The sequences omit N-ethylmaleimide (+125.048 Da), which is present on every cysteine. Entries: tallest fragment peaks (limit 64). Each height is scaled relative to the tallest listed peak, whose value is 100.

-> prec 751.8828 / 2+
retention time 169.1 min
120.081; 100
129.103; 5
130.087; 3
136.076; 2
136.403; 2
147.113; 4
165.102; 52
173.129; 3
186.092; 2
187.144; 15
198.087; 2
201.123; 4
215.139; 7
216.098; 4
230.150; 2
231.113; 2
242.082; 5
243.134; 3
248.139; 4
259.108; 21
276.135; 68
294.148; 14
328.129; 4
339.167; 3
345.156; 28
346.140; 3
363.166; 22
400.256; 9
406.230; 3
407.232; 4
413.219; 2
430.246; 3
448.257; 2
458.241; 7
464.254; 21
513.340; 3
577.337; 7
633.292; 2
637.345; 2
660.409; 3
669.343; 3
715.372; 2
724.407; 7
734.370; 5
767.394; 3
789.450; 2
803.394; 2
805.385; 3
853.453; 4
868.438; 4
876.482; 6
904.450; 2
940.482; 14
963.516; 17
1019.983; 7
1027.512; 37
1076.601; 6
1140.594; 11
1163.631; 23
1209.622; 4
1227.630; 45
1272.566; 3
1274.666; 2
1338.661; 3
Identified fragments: 147.113 -> y1 +K; 294.148 -> y2 +M(+15.99); 407.232 -> y3 +L; 464.254 -> y4 +G; 577.337 -> y5 +L; 724.407 -> y6 +F; 853.453 -> y7 +E; 940.482 -> y8 +S; 1027.512 -> y9 +S; 1140.594 -> y10 +I; 1227.630 -> y11 +S; 276.135 -> b2 +FQ; 363.166 -> b3 +S; 1209.622 -> b11; 129.103 -> y1-H2O; 130.087 -> y1-NH3; 230.150 -> y2-CH4SO; 400.256 -> y4-CH4SO; 513.340 -> y5-CH4SO; 660.409 -> y6-CH4SO; 789.450 -> y7-CH4SO; 876.482 -> y8-CH4SO; 963.516 -> y9-CH4SO; 1076.601 -> y10-CH4SO; 1163.631 -> y11-CH4SO; 669.343 -> y12-H2O++; 259.108 -> b2-NH3; 345.156 -> b3-H2O; 346.140 -> b3-NH3; 458.241 -> b4-H2O; 633.292 -> b6-NH3; 248.139 -> a2; 173.129 -> internal-SI-CO; 198.087 -> internal-QS-H2O; 201.123 -> internal-SI; 216.098 -> internal-QS; 120.081 -> imm(F)
Matches: {"FQSISSEFLGLM(+15.99)K": "high"}
Formula: C68H107N15O21S; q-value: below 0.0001; Source protein: Dynein heavy chain, cytoplasmic (Dhc64C, P37276); Position in protein: 1558-1570; Measured neutral mass: 1501.751 Da; Residues whose order the peaks leave open: F1-Q2

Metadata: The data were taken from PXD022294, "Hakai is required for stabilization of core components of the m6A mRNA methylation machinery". Organism of origin: Drosophila melanogaster. Sample conditions: strain: S2R+; material: cells; genotype: control knockdown (lacZ dsRNA). The protease used was trypsin. Precursors were fragmented using HCD; instrument: Q Exactive Plus.